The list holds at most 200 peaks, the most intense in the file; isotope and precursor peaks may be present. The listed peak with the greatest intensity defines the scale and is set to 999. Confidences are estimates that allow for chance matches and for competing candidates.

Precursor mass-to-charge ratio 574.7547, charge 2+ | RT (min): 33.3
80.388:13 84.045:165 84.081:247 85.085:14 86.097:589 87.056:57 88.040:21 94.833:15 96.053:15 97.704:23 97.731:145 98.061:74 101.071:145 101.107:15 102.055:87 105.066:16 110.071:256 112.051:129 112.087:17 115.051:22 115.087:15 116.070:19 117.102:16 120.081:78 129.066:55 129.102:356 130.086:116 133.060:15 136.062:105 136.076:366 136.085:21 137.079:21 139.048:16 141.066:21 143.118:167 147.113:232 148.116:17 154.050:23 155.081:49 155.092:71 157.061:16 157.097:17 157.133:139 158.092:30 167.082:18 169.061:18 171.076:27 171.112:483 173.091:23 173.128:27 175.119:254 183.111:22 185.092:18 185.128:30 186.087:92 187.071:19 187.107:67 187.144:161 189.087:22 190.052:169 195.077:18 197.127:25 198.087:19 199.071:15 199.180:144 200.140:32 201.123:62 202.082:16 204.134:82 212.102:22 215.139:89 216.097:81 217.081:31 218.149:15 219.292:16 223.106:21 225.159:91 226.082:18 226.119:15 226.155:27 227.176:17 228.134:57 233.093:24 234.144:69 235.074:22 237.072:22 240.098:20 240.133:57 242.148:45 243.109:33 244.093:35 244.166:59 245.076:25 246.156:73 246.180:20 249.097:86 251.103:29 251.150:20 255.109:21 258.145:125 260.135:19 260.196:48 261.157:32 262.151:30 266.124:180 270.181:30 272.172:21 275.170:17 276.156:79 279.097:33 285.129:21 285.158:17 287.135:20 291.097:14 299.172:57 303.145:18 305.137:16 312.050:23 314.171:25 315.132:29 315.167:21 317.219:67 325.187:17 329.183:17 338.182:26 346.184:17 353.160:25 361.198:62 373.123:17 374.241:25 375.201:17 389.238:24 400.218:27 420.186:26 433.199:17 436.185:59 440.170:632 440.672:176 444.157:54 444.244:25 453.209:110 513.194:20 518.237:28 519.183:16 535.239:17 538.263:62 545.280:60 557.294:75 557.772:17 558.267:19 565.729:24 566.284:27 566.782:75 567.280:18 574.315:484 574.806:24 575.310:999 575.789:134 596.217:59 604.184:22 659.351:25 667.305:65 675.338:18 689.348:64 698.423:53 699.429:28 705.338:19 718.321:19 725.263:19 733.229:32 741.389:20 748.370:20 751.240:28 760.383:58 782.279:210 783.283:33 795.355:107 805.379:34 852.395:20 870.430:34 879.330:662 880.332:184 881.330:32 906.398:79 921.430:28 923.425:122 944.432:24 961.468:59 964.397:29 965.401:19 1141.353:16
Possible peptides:
1. VAVPGEC[+57.0215]C[+57.0215]EK (prob. 0.99)
Modifications: carbamidomethylation on C7 and carbamidomethylation on C8
Molecular formula: C46H77N13O17S2
Share of listed intensity explained: 31%
Backbone bonds with an ion: 8 of 9
Protein: CCN family member 3 (Ccn3, Q64299)
Order taken from the database: V1-A2
Ions assigned: 879.330 = y7, 440.170 = y7(2+), 171.112 = b2, 129.102 = y1-H2O, 84.081 = K-NH3 immonium, 147.113 = y1, 782.279 = y6, 880.332 = y7 iso1, 440.672 = y7(2+) iso1, 143.118 = a2, 84.045 = E-H2O immonium, 258.145 = y2-H2O, 130.086 = y1-NH3, 102.055 = E immonium, 276.156 = y2, 596.217 = y4, 436.185 = y3, 444.157 = int(PGEC[+57.0215]), 783.283 = y6 iso1, 881.330 = y7 iso2, 733.229 = int(PGEC[+57.0215]C[+57.0215]E), 270.181 = b3, 604.184 = int(PGEC[+57.0215]C[+57.0215]), 725.263 = y5, 325.187 = int(AVPG), 148.116 = y1 iso1, 101.107 = K immonium, 85.085 = K-NH3 immonium iso1

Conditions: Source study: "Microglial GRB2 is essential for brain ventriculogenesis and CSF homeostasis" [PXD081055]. Sampled organism(s): Mus musculus. The sample: material: whole brain; genotype: wild type (Grb2 fl/fl control). The digestion used trypsin. For these measurements the instrument was Q Exactive Plus and fragmentation was done by HCD.